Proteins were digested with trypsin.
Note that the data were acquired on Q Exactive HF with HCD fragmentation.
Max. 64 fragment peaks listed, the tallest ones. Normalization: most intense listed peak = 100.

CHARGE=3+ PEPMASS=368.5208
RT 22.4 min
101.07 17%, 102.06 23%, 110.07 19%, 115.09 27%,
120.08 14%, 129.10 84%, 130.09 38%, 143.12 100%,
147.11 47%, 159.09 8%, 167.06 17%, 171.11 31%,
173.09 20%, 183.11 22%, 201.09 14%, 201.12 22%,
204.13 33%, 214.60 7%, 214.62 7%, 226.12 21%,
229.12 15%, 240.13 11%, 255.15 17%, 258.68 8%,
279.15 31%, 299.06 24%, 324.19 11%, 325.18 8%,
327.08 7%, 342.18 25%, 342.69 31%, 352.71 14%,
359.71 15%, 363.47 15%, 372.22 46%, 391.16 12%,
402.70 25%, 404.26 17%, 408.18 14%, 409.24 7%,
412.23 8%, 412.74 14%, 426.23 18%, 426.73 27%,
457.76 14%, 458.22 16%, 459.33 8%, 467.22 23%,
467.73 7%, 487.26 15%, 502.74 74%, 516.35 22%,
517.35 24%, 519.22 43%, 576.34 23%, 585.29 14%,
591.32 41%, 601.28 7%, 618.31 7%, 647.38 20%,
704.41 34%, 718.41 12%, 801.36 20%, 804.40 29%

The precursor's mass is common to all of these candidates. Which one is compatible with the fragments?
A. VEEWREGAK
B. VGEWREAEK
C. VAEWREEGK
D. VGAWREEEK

Option C.

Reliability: 99%
Annotation: {"Imm-E": 102.06, "y1-H2O": 129.10, "y1-NH3": 130.09, "a2": 143.12, "y1": 147.11, "Imm-W": 159.09, "b2": 171.11, "y2": 204.13, "y6 2+": 402.70, "y7-H2O 2+": 458.22, "y7 2+": 467.22, "y8 2+": 502.74, "internal EWRE": 601.28, "y6": 804.40}